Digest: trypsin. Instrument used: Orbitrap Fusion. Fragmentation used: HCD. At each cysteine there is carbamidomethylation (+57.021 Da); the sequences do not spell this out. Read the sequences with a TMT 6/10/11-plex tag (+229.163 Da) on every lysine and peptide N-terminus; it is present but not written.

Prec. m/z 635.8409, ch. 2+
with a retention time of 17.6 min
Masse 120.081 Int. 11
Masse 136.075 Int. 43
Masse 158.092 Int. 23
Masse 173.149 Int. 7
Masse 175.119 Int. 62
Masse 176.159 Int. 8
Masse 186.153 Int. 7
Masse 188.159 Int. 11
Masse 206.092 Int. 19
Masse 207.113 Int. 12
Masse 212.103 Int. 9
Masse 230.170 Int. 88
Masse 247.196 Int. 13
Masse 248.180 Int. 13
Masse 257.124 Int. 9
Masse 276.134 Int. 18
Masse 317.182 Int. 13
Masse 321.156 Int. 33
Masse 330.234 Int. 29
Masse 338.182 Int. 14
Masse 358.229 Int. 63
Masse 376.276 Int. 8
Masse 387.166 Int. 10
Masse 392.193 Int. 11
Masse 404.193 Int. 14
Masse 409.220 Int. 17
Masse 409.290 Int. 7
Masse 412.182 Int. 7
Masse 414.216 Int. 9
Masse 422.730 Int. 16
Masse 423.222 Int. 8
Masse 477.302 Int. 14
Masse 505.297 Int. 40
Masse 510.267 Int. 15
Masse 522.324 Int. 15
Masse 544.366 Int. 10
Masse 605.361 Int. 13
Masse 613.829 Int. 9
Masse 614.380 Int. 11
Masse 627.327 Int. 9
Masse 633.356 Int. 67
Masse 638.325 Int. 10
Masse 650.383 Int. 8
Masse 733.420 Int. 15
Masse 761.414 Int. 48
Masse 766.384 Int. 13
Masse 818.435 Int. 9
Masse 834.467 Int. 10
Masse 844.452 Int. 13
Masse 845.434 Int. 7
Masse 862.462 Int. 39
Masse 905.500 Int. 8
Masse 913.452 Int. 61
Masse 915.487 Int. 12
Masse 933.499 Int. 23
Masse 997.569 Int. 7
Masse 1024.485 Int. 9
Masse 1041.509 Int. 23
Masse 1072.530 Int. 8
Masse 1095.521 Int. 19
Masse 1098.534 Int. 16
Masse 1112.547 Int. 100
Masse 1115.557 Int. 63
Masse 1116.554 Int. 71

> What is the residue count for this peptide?
Residue count: 8.

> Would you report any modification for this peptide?
No, none to report.

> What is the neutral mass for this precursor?
Result 1269.667 Da; calc: (m/z − 1.00728) × 2.

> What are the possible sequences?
{"QFQQTAYR": "99%"}

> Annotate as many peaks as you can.
120.081 = imm. F; 136.075 = imm. Y; 158.092 = y_1-17; 175.119 = y_1; 230.170 = cleaved tag; 257.124 = internal-QQ; 276.134 = internal-FQ; 321.156 = y_2-17; 330.234 = a_1; 338.182 = y_2; 358.229 = b_1; 392.193 = y_3-17; 404.193 = internal-FQQ; 409.220 = y_3; 477.302 = a_2; 505.297 = b_2; 510.267 = y_4; 605.361 = a_3; 627.327 = prec-17^2; 633.356 = b_3; 638.325 = y_5; 733.420 = a_4; 761.414 = b_4; 766.384 = y_6; 834.467 = a_5; 844.452 = b_5-18; 845.434 = b_5-17; 862.462 = b_5; 905.500 = a_6; 913.452 = y_7; 915.487 = b_6-18; 933.499 = b_6

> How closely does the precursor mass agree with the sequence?
Calc. m/z 635.8407, error +0.3 ppm.

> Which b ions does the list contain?
b1, b2, b3, b4, b5 and b6.